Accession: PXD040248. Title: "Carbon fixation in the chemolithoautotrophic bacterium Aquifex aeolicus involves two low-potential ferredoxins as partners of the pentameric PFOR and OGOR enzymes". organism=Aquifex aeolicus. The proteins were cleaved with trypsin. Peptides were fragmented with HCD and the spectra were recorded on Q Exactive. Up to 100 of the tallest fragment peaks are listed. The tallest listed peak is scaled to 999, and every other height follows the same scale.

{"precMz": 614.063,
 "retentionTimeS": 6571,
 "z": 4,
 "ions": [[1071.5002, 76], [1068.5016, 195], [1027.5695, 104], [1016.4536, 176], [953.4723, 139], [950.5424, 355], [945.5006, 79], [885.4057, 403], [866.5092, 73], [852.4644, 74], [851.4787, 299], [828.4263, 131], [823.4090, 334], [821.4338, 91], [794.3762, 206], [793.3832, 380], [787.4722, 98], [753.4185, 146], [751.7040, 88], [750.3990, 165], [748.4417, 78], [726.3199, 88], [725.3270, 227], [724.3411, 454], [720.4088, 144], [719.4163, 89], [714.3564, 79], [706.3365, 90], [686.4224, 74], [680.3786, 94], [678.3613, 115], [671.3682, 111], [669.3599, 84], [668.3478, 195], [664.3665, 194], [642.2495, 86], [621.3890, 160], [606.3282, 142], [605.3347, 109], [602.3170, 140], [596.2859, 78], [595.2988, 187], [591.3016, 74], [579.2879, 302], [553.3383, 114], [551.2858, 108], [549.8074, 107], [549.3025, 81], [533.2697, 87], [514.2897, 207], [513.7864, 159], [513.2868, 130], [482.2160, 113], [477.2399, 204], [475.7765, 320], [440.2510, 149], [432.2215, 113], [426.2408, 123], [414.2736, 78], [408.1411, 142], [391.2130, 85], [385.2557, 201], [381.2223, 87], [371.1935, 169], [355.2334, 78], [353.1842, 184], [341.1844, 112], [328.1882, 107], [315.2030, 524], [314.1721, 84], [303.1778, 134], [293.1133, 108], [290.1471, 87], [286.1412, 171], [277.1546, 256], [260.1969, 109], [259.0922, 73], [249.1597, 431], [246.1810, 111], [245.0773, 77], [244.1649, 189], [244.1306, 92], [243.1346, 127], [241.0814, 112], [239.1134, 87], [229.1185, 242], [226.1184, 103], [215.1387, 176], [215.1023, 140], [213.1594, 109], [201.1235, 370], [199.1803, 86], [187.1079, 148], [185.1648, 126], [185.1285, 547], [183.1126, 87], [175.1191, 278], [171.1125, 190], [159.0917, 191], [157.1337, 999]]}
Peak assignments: 157.1337 = a2 | 185.1285 = b2 | 201.1235 = y2-NH3 | 314.1721 = b3 | 315.2030 = y3 | 341.1844 = internal PDK | 391.2130 = y7(2+) | 408.1411 = internal YED | 414.2736 = y4 | 440.2510 = internal PDKV | 477.2399 = y9(2+) | 553.3383 = internal PDKVI | 680.3786 = y6 | 753.4185 = b7 | 794.3762 = y14(2+) | 866.5092 = b8 | 953.4723 = y9
Shortlist:
  AIEPDKVIYEDLNGN(deam)THEVPAK	0.75
  none of these	0.25
Measured neutral mass: 2452.223 Da